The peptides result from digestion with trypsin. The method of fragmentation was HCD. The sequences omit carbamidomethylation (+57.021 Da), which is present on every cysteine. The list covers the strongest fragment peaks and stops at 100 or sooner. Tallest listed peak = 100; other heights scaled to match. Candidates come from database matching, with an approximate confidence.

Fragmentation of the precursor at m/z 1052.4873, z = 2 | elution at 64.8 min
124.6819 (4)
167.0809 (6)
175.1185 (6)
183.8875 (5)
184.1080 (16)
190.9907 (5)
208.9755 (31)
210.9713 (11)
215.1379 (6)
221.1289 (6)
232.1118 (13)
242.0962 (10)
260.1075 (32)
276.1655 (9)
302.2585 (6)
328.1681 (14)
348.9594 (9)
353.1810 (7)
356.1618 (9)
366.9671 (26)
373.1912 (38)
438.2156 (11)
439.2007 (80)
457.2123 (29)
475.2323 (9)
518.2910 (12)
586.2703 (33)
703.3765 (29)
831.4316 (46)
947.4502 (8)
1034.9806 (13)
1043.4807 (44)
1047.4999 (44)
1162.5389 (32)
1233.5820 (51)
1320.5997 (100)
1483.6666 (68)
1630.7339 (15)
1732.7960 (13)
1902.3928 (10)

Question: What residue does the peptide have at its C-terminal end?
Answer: Arginine [R].

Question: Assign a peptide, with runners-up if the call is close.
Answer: QMLTFYSADTDQGQELTR
Confidence: 99%
Alternatives: none in contention

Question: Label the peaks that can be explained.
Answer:
- y1+, 175.12
- y2+, 276.17
- y4+, 518.29
- y6+, 703.38
- y7+, 831.43
- y9+, 1047.50
- y10+, 1162.54
- y11+, 1233.58
- y12+, 1320.60
- y13+, 1483.67
- y14+, 1630.73
- b2+, 260.11
- b3+, 373.19
- b2-H2O+, 242.10
- b3-NH3+, 356.16
- b4-NH3+, 457.21
- a2+, 232.11
- prec-H2O++, 1043.48
- LT internal, 215.14

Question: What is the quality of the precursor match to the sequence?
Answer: Against the calculated m/z of 1052.4862, the error is +1.0 ppm.